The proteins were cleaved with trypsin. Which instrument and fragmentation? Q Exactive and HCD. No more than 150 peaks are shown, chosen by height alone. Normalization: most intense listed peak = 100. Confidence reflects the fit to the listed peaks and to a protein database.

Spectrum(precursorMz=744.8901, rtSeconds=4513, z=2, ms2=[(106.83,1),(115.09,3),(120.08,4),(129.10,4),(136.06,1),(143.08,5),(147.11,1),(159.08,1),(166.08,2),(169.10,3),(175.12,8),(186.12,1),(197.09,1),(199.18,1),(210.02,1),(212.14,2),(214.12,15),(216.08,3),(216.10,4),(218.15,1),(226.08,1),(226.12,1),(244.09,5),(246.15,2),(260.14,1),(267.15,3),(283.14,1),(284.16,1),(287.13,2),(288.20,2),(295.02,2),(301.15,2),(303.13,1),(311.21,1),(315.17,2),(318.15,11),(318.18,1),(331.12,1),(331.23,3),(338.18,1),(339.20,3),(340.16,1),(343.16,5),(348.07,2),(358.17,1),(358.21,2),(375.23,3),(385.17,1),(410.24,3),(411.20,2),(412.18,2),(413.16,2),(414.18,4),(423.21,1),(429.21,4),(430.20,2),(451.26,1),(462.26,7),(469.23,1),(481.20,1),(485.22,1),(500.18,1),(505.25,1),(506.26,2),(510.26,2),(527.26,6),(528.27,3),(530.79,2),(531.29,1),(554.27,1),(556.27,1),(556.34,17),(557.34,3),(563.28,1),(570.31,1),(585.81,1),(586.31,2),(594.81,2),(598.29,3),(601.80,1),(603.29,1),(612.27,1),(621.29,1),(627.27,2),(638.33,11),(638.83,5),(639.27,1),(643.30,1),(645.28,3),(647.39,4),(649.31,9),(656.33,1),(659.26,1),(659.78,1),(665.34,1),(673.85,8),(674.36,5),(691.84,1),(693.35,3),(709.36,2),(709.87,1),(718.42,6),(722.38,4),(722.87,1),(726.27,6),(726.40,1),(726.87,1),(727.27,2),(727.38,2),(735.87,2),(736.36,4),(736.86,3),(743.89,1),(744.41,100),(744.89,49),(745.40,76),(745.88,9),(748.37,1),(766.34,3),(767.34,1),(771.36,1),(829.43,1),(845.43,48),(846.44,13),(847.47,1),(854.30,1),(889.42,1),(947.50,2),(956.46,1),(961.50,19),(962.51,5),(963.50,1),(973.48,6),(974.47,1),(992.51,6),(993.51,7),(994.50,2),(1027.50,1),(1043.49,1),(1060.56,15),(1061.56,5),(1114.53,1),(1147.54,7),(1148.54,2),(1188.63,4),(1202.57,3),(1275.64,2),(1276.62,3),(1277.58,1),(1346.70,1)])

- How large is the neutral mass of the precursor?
  In daltons, 1487.766, from (m/z − 1.00728) × 2.

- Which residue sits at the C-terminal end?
  Arginine, R.

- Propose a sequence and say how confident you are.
  AAASQVDQAK[Carbamidomethyl]SSLR (prob. 90%)

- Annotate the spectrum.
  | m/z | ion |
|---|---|
| 115.09 | a2 |
| 143.08 | b2 |
| 175.12 | y1 |
| 186.12 | a3 |
| 214.12 | b3 |
| 283.14 | b4-H2O |
| 287.13 | internal ASQ |
| 288.20 | y2 |
| 301.15 | b4 |
| 315.17 | internal SQV |
| 343.16 | internal QVD |
| 358.17 | internal AASQ |
| 358.21 | y3-NH3 |
| 375.23 | y3 |
| 411.20 | b5-H2O |
| 412.18 | b5-NH3 |
| 429.21 | b5 |
| 462.26 | y4 |
| 505.25 | b10-H2O++ |
| 510.26 | b6-H2O |
| 530.79 | y9++ |
| 531.29 | y9++ isotope |
| 585.81 | y10-H2O++ |
| 586.31 | y10-NH3++ |
| 594.81 | y10++ |
| 638.33 | y11++ |
| 638.83 | y11++ isotope |
| 643.30 | b7 |
| 647.39 | y5 |
| 665.34 | y12-NH3++ |
| 673.85 | y12++ |
| 674.36 | y12++ isotope |
| 718.42 | y6 |
| 744.89 | parent++ |
| 745.40 | parent++ isotope |
| 771.36 | b8 |
| 961.50 | y8 |
| 962.51 | y8 isotope |
| 1027.50 | b10 |
| 1060.56 | y9 |
| 1061.56 | y9 isotope |
| 1188.63 | y10 |
| 1346.70 | y12 |

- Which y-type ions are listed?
  y1, y2, y3, y4, y5, y6, y8, y9, y10, y11 and y12.

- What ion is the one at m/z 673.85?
  The ion observed at m/z 673.85 is y12++. It represents the last 12 residues (ASQVDQAKSSLR), charge 2+.

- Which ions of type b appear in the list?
  b2, b3, b4, b5, b7, b8 and b10.

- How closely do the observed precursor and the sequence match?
  Error in ppm: -2.4 (calculated m/z 744.8919).